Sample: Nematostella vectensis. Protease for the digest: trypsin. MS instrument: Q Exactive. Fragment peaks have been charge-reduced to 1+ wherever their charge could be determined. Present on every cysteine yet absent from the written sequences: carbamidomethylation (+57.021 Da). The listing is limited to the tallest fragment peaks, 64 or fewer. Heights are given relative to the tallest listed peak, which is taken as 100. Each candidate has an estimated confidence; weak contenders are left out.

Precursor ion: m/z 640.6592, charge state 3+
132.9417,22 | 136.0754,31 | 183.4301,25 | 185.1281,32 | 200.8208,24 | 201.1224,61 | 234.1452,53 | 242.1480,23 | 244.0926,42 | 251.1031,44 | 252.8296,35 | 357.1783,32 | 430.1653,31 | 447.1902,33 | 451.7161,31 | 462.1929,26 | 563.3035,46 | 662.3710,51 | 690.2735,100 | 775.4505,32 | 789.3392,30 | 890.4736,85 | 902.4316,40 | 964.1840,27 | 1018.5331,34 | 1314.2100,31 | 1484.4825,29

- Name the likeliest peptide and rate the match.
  {"M[Oxidation]EGLQDVIQDIVSEIKS": "99%"}

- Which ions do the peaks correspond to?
  y2 +KS 234.1452; y5 +SEI 563.3035; y6 +V 662.3710; y7 +I 775.4505; y8 +D 890.4736; y9 +Q 1018.5331; b4 447.1902; b6 +QD 690.2735; b7 +V 789.3392; b8 +I 902.4316; int LQ 242.1480; int QD 244.0926; int LQD 357.1783

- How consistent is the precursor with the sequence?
  The calculated m/z is 640.6592, so the error is 0.0 ppm.